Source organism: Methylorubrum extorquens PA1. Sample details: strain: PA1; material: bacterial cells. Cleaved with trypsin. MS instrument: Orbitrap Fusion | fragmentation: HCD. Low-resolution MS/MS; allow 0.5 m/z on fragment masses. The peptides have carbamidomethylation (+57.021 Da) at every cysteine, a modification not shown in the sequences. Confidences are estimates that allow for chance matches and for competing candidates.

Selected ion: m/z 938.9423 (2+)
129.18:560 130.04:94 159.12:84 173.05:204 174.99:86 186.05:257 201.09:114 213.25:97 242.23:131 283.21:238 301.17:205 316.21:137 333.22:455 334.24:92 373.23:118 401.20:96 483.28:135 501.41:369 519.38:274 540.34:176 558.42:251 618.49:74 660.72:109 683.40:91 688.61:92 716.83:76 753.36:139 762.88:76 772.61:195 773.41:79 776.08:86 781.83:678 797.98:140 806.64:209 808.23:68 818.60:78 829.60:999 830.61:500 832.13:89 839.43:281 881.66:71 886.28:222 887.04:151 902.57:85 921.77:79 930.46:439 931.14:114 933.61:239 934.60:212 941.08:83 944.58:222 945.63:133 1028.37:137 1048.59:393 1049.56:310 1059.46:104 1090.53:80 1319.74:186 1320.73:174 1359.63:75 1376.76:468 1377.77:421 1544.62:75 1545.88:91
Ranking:
#1 SLDGKGPYDDPNVGEWK [0.99]
Molecular formula: C83H121N21O29
Calculated mass: 1875.8639 Da
Error: +3.3 ppm
Explained intensity: 62%
Termini: one end was not made by the enzyme
Peak annotations: y2 +WK (333.22), y4 +GE (519.38), y5 +V (618.49), y7 +PN (829.60), y8 +D (944.58), y9 +D (1059.46), y11 +PY (1319.74), y11 2+ (660.72), y12 +G (1376.76), y14 2+ +GK (781.83), b3 +SLD (316.21), b4 +G (373.23), b5 +K (501.41), b6 +G (558.42), b8 +PY (818.60), b9 +D (933.61), b10 +D (1048.59), b15 (1544.62), y1-H2O (129.18), y12-NH3 (1359.63), y14-H2O 2+ (772.61), b5-H2O (483.28), b6-H2O (540.34), immonium W (159.12), y7 M+1 (830.61), y8 M+1 (945.63), b10 M+1 (1049.56), y11 M+1 (1320.73), y12 M+1 (1377.77)